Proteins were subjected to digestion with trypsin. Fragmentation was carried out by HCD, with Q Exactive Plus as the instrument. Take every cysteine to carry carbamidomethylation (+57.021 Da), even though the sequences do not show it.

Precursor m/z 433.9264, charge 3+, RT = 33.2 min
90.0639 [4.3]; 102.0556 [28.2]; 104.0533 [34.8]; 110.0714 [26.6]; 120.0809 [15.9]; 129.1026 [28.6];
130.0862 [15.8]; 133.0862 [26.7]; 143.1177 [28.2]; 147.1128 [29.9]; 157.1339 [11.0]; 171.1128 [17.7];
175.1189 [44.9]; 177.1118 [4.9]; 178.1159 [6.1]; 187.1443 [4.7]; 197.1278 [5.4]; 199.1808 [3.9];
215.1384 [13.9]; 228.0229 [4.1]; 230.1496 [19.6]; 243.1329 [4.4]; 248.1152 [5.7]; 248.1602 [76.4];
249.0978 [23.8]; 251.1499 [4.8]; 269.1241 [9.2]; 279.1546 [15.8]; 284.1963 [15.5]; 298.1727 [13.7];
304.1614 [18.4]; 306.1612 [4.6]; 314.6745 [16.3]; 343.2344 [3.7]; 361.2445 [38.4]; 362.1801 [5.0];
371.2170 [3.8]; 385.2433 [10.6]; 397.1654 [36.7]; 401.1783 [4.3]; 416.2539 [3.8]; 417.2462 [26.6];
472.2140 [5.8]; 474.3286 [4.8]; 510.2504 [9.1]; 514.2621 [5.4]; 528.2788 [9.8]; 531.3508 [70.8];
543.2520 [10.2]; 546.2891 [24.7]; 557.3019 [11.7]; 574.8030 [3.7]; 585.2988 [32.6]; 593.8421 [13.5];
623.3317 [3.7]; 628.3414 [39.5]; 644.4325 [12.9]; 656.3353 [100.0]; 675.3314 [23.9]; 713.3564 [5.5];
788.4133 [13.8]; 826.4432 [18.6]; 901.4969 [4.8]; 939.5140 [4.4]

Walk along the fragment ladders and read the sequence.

The neutral mass of the precursor (m/z 433.9264, 3+) is 1298.757 Da.

y-ion series, C-terminus onward, starting at 19.018 (water plus a proton):
y1 147.1128: +128.0950 = K
y2 248.1602: +101.0474 = T
y3 361.2445: +113.0843 = L/I
y4 474.3286: +113.0841 = L/I
y5 531.3508: +57.0222 = G
y6 644.4325: +113.0817 = L/I
End of the y ladder to MH+: 655.33 = an open gap

In the b series, reading runs from the N-terminus and begins at a proton (1.007):
b ion 514.2621: +513.2548 = an open gap
b ion 585.2988: +71.0367 = A
b ion 656.3353: +71.0365 = A
b ion 826.4432: +170.1079 = maybe A + V, or G + L/I; order not shown

Sequence with mass gaps: <513.2548>AALGLLTK. L = Leu or Ile.

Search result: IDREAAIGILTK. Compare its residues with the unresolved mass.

IDRE weighs 513.255, for the gap of 513.2548.
Its calculated mass is 1298.756 Da, and the precursor gives 1298.757.

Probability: 99%
Identified fragments: imm E = 102.0556 | y1-H2O = 129.1026 | y1-NH3 = 130.0862 | y1 = 147.1128 | y2-H2O = 230.1496 | y2 = 248.1602 | internal-IGI = 284.1963 | y3-H2O = 343.2344 | y3 = 361.2445 | y8-NH3(2+) = 385.2433 | internal-DRE = 401.1783 | internal-DREA = 472.2140 | y4 = 474.3286 | b4 = 514.2621 | y5 = 531.3508 | a5 = 557.3019 | b5 = 585.2988 | y11(2+) = 593.8421 | a6 = 628.3414 | y6 = 644.4325 | b6 = 656.3353 | b8 = 826.4432